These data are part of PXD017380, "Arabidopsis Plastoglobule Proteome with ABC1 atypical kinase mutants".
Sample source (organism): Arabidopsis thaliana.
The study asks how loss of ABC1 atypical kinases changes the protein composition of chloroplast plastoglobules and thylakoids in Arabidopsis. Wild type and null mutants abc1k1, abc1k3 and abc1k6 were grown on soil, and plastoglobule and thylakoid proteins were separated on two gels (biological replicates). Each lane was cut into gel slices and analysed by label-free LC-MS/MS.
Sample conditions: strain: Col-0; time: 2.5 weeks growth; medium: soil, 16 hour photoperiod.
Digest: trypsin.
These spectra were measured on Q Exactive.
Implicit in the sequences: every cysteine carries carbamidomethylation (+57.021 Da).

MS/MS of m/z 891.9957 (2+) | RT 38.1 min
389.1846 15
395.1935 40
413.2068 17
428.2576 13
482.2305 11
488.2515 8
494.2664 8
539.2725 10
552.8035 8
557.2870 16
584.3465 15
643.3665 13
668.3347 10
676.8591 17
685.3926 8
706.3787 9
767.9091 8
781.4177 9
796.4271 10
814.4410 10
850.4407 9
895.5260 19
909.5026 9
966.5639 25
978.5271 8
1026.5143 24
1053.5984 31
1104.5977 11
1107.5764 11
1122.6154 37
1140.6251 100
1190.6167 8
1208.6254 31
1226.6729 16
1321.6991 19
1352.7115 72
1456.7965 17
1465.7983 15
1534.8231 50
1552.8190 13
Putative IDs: {"VNITEKPIASSPDLSVL": "secure"}
Modifications: none
Molecular formula: C79H135N19O27
Matched intensity: 62%
Bond coverage: 11 of 16
Residues whose order the peaks leave open: V1-I3, P7-I8, P12-D13, V16-L17
Explained peaks:
SPDL internal 413.2068
b4 428.2576
b5 557.2870
y6 643.3665
b13-17^2 668.3347
b13^2 676.8591
b6 685.3926
b15-18^2 767.9091
b8 895.5260
b9 966.5639
b10 1053.5984
b11-18 1122.6154
b11 1140.6251
b13 1352.7115
y14 1456.7965
b14 1465.7983
b15-18 1534.8231
b15 1552.8190